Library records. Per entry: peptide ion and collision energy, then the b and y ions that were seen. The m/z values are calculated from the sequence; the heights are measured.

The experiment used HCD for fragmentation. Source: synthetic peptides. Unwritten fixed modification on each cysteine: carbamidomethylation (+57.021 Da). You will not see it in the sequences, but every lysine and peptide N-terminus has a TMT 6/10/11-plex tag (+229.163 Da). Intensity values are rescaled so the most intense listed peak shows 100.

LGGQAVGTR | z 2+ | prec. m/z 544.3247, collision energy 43
175.119	100	y1
276.167	3	y2
333.188	7	y3
343.254	15	b1
400.276	8	b2
432.257	6	y4
457.297	9	b3
503.294	6	y5
585.356	51	b4
631.352	4	y6
656.393	46	b5
688.374	6	y7
745.395	30	y8
755.461	11	b6
812.483	12	b7

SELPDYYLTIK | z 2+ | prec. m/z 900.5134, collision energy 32
317.202	16	b1
376.276	67	y1
446.245	100	b2
489.360	29	y2
559.329	97	b3
590.407	44	y3
621.353	1	y8++
656.382	4	b4
677.895	1	y9++
703.492	26	y4
771.409	68	b5
866.555	17	y5
934.472	26	b6
1029.618	43	y6
1097.535	25	b7
1144.645	6	y7
1210.619	18	b8
1241.698	78	y8
1311.667	11	b9
1354.782	14	y9
1424.751	8	b10
1483.825	5	y10

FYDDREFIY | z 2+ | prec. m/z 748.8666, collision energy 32
182.081	5	y1
295.165	7	y2
377.239	17	b1
463.732	14	b5++
528.253	22	b6++
540.302	11	b2
601.788	42	b7++
655.329	89	b3
658.330	40	b8++
727.377	51	y5
770.356	41	b4
842.404	100	y6
957.431	11	y7
1055.500	2	b6
1120.495	22	y8
1202.568	5	b7
1315.652	1	b8